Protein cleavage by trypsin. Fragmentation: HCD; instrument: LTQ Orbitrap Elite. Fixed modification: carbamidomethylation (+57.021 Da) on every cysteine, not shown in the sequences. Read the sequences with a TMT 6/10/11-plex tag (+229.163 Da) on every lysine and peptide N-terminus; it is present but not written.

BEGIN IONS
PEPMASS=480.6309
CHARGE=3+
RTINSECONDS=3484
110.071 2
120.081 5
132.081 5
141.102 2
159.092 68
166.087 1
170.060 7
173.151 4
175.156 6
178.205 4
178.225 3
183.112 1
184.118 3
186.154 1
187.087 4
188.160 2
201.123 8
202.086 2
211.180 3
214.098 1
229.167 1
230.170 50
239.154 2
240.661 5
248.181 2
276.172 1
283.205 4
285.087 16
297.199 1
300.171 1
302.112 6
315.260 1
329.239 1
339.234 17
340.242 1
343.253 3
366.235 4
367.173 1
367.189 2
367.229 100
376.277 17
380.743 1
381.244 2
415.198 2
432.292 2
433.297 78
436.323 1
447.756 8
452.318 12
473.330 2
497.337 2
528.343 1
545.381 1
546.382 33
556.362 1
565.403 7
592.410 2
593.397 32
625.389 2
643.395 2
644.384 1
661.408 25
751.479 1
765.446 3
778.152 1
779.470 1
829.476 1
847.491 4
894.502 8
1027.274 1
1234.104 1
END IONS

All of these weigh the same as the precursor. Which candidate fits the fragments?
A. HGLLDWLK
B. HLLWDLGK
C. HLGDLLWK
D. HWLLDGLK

Final answer: B, HLLWDLGK. Per candidate, the matched b and y ions number 4 for A, 13 for B, 5 for C and 8 for D.

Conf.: 0.99
Matched peaks:
- immonium H, 110.07
- immonium W, 159.09
- b1++, 184.12
- intact tag, 230.17
- b2++, 240.66
- b3++, 297.20
- int(LW), 300.17
- int(WD), 302.11
- a1, 339.23
- b1, 367.23
- y1, 376.28
- int(LWD), 415.20
- y2, 433.30
- b5++, 447.76
- a2, 452.32
- y3, 546.38
- a3, 565.40
- b3, 593.40
- y4-H2O, 643.40
- y4-NH3, 644.38
- y4, 661.41
- a4, 751.48
- b4, 779.47
- y5-H2O, 829.48
- y5, 847.49
- b5, 894.50